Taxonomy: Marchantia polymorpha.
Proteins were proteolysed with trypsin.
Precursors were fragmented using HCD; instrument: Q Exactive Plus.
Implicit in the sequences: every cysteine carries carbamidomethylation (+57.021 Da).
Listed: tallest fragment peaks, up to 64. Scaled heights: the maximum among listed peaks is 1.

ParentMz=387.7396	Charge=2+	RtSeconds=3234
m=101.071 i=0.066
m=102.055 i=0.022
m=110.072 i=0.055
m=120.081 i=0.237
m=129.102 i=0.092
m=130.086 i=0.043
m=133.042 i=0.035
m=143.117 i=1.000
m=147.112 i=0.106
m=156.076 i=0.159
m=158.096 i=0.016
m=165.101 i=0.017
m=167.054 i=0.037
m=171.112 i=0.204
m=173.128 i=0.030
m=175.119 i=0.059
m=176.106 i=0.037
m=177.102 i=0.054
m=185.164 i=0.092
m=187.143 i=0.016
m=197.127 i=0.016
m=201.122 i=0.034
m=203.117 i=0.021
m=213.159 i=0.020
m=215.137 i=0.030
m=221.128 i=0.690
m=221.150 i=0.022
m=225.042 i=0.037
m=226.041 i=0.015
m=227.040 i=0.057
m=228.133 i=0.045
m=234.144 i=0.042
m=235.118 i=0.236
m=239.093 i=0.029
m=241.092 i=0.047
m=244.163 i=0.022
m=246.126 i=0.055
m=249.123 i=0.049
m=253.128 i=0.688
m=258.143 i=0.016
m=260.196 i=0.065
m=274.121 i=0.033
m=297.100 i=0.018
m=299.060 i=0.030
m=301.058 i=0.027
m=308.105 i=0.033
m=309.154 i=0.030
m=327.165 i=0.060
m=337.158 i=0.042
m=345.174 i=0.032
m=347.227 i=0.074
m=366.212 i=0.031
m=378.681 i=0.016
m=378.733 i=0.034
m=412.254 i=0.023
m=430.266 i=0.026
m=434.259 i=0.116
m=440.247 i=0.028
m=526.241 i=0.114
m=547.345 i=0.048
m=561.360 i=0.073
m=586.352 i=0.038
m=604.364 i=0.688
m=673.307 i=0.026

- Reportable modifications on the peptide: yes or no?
  None.

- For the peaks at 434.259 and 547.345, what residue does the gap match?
  For a gap of 113.086, the match is leucine or isoleucine (L/I), with residue mass 113.084.

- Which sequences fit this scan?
  GLGLSSLK (prob. 99%)

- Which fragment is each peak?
  147.11 is y1; 260.20 is y2; 347.23 is y3; 434.26 is y4; 547.35 is y5; 604.36 is y6; 171.11 is b2; 228.13 is b3; 129.10 is y1-H2O; 130.09 is y1-NH3; 586.35 is y6-H2O; 143.12 is a2; 378.73 is p-H2O^2+; 258.14 is internal GLS; 345.17 is internal GLSS

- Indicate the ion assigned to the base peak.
  Identity of m/z 143.117: a2 - the first 2 residues (GL), charge 1+, minus CO.

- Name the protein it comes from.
  TOG domain-containing protein (Mp_6g12110, A0AAF6BR48), residues 1374 to 1381 (shared; other genes: 1).